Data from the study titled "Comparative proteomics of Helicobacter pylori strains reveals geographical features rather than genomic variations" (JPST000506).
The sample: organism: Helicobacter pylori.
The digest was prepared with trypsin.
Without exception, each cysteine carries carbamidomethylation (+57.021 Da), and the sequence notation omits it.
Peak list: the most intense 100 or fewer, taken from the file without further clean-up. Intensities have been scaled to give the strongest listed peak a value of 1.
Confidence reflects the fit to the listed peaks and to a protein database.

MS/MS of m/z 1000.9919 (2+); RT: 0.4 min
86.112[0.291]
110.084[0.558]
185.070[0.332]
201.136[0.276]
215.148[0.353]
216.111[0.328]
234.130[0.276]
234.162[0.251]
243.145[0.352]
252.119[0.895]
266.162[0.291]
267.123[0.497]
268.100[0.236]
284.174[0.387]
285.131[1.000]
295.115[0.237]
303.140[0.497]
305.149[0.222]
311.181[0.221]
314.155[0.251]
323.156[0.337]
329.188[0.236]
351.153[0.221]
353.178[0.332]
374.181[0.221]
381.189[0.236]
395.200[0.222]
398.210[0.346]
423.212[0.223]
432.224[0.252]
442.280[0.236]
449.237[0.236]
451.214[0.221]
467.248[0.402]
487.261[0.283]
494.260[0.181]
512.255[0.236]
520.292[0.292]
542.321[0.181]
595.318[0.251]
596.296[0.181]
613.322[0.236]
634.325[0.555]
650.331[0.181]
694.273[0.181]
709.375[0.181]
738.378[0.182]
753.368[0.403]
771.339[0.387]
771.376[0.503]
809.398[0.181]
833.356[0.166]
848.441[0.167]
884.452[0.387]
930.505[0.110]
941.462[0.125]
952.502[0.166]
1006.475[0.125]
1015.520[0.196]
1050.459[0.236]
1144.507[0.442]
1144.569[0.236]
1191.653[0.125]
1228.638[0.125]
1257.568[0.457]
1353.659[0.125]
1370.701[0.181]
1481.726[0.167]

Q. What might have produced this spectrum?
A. NSTLSQIIEMIHNAQSSK
Probability correct: 0.99

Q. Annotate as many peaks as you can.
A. b3-18 (285.131); b3 (303.140); int. LSQ (329.188); int. IEM (374.181); b4-18 (398.210); y4-17 (432.224); y4 (449.237); int. HNAQ (451.214); int. IIEM (487.261); y5 (520.292); b6-18 (613.322); y6 (634.325); y7-18 (753.368); y7 (771.376); y8 (884.452); y9 (1015.520); y10 (1144.569); y12-17 (1353.659); y12 (1370.701); b13 (1481.726)

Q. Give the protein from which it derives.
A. Copper-transporting ATPase (copA, O08462, Helicobacter pylori), residues 317 to 334; it is shared, with other genes numbering 16.